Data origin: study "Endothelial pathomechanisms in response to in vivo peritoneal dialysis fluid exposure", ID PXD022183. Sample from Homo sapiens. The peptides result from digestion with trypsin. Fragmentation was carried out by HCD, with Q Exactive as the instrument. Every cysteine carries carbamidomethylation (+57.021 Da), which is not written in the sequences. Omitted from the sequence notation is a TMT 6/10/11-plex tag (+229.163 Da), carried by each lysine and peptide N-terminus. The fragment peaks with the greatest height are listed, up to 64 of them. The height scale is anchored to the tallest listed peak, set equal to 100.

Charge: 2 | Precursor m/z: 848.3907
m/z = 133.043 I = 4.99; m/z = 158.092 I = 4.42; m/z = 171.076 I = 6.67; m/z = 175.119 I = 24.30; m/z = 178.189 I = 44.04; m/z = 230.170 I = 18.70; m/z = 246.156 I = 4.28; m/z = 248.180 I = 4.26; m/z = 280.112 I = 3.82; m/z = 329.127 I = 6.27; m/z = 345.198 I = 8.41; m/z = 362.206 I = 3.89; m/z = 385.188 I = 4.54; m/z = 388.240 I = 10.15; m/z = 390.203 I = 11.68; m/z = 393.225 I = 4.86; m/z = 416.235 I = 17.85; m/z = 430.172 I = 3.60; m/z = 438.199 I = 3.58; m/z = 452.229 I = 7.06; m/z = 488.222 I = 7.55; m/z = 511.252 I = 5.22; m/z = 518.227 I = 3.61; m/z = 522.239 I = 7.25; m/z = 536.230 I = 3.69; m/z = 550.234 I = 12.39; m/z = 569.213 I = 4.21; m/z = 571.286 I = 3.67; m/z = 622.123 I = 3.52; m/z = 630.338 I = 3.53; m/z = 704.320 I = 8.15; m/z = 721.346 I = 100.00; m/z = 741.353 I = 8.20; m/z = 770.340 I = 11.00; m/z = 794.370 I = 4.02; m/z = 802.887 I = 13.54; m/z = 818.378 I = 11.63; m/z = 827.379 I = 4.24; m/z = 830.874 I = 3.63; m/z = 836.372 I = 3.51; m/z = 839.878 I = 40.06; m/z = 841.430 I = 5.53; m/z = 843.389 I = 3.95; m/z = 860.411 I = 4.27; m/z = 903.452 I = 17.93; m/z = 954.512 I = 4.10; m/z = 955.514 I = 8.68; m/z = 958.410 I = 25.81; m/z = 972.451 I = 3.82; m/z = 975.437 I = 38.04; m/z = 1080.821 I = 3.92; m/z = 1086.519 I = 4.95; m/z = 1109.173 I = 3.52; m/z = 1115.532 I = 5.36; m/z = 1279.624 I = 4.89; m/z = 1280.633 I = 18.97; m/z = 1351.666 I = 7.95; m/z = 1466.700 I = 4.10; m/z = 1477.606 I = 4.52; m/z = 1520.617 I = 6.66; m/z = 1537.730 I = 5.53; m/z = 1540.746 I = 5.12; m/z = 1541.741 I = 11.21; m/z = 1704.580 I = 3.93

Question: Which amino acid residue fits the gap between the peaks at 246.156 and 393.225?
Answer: Gap 147.069: phenylalanine (F), residue mass 147.068.

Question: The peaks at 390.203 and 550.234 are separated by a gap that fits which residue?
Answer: The gap comes to 160.031. The residue that fits is cysteine (C) with carbamidomethylation, residue mass 160.031.

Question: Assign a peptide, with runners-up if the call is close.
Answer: CCPGRDPACFAR
Reliability: 99%

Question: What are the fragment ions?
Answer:
mz,ion
133.043,Imm-C(cam)
158.092,y1-NH3
175.119,y1
230.170,whole tag
246.156,y2
329.127,internal-PAC
362.206,a1
390.203,b1
393.225,y3
488.222,b6++
522.239,a2
536.230,y4-NH3
550.234,b2
704.320,y6-NH3
721.346,y6
836.372,y7
839.878,precursor-NH3++
843.389,b5-NH3
860.411,b5
958.410,b6-NH3
975.437,b6

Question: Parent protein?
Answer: Somatomedin-B and thrombospondin type-1 domain-containing protein (SBSPON, Q8IVN8), residues 28 to 39.

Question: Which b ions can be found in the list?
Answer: b1, b2, b5 and b6.

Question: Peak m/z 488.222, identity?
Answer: Peak m/z 488.222 -> b6++: the first 6 residues (CCPGRD), charge 2+.